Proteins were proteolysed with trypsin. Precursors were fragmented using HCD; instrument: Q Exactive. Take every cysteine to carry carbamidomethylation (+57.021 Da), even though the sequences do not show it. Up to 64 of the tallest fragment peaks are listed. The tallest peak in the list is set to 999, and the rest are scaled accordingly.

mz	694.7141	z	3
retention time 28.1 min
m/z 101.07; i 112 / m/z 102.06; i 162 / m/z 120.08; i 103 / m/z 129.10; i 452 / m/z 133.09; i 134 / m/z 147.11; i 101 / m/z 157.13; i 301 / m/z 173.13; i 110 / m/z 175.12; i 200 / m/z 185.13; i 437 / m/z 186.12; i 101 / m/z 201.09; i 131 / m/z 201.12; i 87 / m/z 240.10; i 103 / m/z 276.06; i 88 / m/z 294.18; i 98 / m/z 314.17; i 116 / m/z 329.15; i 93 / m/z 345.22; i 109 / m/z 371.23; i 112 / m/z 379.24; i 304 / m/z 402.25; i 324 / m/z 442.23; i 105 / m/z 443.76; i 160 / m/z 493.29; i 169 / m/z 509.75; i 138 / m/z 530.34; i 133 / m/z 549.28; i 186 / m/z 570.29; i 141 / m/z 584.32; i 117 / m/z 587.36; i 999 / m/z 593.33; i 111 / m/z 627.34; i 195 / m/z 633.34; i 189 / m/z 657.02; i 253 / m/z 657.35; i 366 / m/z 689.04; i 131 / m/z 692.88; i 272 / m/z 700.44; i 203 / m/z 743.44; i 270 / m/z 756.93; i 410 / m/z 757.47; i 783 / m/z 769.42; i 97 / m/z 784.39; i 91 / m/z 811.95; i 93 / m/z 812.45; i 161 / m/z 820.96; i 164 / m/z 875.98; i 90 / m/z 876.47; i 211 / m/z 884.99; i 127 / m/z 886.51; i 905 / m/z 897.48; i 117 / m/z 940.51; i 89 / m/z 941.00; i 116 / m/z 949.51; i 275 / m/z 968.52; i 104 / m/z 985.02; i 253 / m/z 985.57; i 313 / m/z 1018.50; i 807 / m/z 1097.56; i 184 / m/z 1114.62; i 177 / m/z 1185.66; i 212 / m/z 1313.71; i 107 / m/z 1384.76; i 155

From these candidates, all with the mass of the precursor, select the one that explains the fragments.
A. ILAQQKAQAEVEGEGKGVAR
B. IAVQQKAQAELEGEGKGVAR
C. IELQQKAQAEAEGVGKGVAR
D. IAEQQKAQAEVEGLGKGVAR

D, that is, IAEQQKAQAEVEGLGKGVAR.

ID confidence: 99%
Peak assignments: 175.12 y1, 345.22 y3, 402.25 y4, 530.34 y5, 587.36 y6, 294.18 y6 2+, 700.44 y7, 757.47 y8, 379.24 y8 2+, 886.51 y9, 443.76 y9 2+, 985.57 y10, 493.29 y10 2+, 1114.62 y11, 1185.66 y12, 593.33 y12 2+, 1313.71 y13, 1384.76 y14, 692.88 y14 2+, 756.93 y15 2+, 820.96 y16 2+, 884.99 y17 2+, 949.51 y18 2+, 633.34 y18 3+, 985.02 y19 2+, 657.02 y19 3+, 185.13 b2, 314.17 b3, 442.23 b4, 570.29 b5, 769.42 b7, 897.48 b8, 968.52 b9, 1097.56 b10, 549.28 b10 2+, 584.32 y12-H2O 2+, 811.95 y16-H2O 2+, 812.45 y16-NH3 2+, 875.98 y17-H2O 2+, 876.47 y17-NH3 2+, 157.13 a2, 940.51 a9, 689.04 parent-NH3 3+, 186.12 internal GK, 201.09 internal AE, 329.15 internal AEQ, 101.07 immonium Q, 102.06 immonium E, 657.35 y19 3+ M+1